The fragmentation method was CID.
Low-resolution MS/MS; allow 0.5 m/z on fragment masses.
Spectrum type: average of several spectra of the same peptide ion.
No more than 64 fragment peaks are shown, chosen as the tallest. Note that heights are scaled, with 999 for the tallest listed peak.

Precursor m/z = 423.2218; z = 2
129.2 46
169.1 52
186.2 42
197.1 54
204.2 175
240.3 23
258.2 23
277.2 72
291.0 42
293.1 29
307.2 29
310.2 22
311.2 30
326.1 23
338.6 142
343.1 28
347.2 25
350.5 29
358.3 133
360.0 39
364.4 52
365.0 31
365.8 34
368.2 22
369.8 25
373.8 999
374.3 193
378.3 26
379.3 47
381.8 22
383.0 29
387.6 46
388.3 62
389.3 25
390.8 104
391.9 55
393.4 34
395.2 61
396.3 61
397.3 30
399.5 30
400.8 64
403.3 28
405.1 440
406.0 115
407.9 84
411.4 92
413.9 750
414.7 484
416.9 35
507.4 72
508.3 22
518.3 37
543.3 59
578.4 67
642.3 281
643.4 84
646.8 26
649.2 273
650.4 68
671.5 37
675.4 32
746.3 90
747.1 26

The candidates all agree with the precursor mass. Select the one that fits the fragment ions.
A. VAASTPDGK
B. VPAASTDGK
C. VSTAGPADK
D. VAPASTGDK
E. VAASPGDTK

Result: B, VPAASTDGK. A count of matched b and y ions gives 6 for A, 8 for B, 2 for C, 6 for D and 4 for E.

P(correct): 95%
Ion assignments:
169.1	a2+
197.1	b2+
204.2	y2+
240.3	a3+
373.8	y8++
413.9	precursor-H2O++
507.4	y5+
508.3	y5+ isotope
578.4	y6+
642.3	b7+
643.4	b7+ isotope
649.2	y7+
746.3	y8+